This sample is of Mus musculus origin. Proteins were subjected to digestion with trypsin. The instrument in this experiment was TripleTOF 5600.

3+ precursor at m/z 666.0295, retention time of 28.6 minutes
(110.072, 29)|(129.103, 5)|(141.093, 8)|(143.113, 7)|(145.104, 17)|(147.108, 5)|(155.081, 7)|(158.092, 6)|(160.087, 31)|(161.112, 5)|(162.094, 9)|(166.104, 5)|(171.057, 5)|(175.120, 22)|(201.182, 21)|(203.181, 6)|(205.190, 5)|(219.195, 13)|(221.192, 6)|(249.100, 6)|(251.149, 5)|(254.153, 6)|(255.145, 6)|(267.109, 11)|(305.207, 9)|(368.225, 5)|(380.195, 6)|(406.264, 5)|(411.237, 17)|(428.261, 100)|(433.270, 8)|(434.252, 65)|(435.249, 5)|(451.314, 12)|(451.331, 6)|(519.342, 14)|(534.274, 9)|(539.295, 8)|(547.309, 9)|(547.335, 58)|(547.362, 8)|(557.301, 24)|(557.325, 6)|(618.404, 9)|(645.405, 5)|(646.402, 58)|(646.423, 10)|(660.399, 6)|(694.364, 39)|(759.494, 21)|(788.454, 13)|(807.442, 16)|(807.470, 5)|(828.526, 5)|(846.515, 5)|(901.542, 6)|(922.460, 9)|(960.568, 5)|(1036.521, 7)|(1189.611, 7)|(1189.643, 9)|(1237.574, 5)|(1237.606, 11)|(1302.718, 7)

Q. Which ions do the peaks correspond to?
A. y1 +R 175.120, y4 +PGV 428.261, y5 +E 557.301, y6 +H 694.364, y7 +L 807.442, y8 +D 922.460, y9 +N 1036.521, y11 +SN 1237.606, b1 +[iTRAQ8plex]-E 434.252, b2 +L 547.335, b3 +V 646.402, b4 +L 759.494, b5 +S 846.515, b6 +N 960.568, b8 +ND 1189.643, b9 +L 1302.718, y1-NH3 158.092, y4-NH3 411.237, y5-H2O 539.295, b5-H2O 828.526, a1 406.264, a2 519.342, a3 618.404, internal PG 155.081, internal HE-H2O 249.100, internal LH 251.149, internal HE 267.109, internal LHE 380.195, imm. H 110.072

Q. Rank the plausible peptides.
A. [iTRAQ8plex]-ELVLSNNDLHEPGVR (near certain, 99%)

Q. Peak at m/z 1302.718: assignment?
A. The ion observed at m/z 1302.718 is b9. It represents the first 9 residues (ELVLSNNDL), charge 1+.

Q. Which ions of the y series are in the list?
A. y1, y4, y5, y6, y7, y8, y9 and y11.

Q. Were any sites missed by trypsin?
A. No missed cleavages.